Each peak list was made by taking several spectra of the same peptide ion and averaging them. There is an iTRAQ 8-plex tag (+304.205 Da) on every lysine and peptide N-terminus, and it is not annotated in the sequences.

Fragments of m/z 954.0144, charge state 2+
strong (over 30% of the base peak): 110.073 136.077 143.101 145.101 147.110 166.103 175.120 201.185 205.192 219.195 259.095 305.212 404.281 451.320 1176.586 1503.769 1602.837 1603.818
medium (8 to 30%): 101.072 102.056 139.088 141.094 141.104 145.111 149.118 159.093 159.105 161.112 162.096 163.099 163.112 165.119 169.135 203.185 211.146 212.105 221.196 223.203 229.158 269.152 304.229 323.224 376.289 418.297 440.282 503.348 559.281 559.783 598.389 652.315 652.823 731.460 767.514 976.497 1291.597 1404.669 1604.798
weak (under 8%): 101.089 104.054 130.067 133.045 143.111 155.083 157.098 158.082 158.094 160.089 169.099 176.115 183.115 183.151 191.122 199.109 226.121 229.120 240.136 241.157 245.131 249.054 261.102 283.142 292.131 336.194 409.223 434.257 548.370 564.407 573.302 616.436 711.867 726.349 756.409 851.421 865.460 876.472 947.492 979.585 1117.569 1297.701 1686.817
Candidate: VVLDAEGYALYFSR
Confidence: very strong
Next best: none
Elemental formula: C82[13C]7H135N20[15N]O25
Bond coverage: 8 of 13
Protein: 3-deoxy-manno-octulosonate cytidylyltransferase (kdsB, P04951)
Peak assignments:
102.056  immonium E
136.077  immonium Y
158.094  y(1)-NH3
175.120  y(1)
245.131  y(2)-NH3
292.131  int GYA
305.212  intact tag
376.289  a(1)
404.281  b(1)
409.223  y(3)
503.348  b(2)
616.436  b(3)
731.460  b(4)
756.409  y(6)
976.497  y(8)
1176.586  y(10)
1291.597  y(11)
1404.669  y(12)
1503.769  y(13)

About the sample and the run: Organism: Escherichia coli. The data were collected using HCD fragmentation.